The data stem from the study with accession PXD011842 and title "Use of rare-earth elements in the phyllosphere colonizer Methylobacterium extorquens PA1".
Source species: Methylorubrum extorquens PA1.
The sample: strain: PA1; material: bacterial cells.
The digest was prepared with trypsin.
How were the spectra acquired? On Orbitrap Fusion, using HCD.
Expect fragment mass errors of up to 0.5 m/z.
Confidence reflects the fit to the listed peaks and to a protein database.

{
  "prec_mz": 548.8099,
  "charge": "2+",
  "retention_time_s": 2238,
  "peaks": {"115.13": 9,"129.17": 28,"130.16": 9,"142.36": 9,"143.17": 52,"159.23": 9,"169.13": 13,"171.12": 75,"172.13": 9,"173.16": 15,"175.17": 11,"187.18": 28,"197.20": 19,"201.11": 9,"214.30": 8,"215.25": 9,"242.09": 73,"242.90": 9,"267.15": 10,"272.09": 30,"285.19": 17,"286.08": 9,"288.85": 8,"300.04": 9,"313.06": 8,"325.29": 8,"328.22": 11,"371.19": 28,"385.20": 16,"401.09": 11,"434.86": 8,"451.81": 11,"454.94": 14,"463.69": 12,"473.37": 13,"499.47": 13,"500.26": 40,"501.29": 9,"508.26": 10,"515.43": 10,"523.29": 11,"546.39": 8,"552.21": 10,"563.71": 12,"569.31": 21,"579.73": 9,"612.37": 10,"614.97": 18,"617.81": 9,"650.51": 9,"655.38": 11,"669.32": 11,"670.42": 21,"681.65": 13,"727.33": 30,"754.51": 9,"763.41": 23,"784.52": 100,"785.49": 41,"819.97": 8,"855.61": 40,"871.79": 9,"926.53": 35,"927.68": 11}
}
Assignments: 175.17 is y1, 272.09 is y2, 371.19 is y3, 500.26 is y4, 670.42 is y6, 727.33 is y7, 784.52 is y8, 855.61 is y9, 926.53 is y10, 499.47 is y11^2+, 171.12 is b2, 242.09 is b3, 313.06 is b4, 143.17 is a2, 285.19 is a4, 501.29 is y4 iso1, 785.49 is y8 iso1, 927.68 is y10 iso1
Ranking:
1. VAAAGGGIEVPR, probability 99%
Formula: C47H81N15O15
Error: +1.4 ppm
Explained intensity: 54%
Backbone bonds with an ion: 10 of 11
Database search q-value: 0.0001